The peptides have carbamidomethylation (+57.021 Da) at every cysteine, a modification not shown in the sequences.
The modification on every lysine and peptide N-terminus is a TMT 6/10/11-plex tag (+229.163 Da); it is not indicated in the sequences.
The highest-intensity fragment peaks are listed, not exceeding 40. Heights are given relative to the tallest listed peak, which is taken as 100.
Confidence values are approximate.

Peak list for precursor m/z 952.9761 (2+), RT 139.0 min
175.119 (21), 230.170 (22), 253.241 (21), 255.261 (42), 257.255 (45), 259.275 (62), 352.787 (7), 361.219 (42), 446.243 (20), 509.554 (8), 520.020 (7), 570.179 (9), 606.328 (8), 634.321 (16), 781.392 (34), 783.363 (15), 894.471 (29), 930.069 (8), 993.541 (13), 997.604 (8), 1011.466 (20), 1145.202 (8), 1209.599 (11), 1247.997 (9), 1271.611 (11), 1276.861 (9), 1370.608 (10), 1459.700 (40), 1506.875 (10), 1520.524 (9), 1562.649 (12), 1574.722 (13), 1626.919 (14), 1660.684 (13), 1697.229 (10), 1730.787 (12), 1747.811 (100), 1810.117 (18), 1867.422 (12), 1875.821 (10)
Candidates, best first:
1. TDTSFIVESYGDSVR - 99%
Mods: only the fixed ones
Molecular formula: C80[13C]4H130N19[15N]O30
Monoisotopic mass: 1903.9366 Da
Mass error: +0.5 ppm
Bonds covered: 10 of 14
Source protein: Uncharacterized protein (MGAL_10B007170, A0A8B6D801)
Location: 83-97
Taxon: Mytilus galloprovincialis
Observed mass: 1903.938 Da
Explained peaks: [(175.119, "y1"), (230.170, "tag ion"), (361.219, "y3"), (446.243, "b2"), (606.328, "a4"), (634.321, "b4"), (781.392, "b5"), (783.363, "y7"), (894.471, "b6"), (993.541, "b7"), (1011.466, "y9"), (1209.599, "b9"), (1271.611, "y11"), (1459.700, "y13"), (1574.722, "y14")]

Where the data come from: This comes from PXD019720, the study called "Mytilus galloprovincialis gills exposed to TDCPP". Species: Mytilus galloprovincialis. The sample: run type: fraction series; material: gills; mixed conditions: control, solvent control (acetone) and TDCPP 10 µg/L at 7 and 28 days; extract: high pH reversed-phase peptide fraction; fraction: fraction 3. The proteins were cleaved with trypsin. The mass spectrometer was LTQ Orbitrap Elite.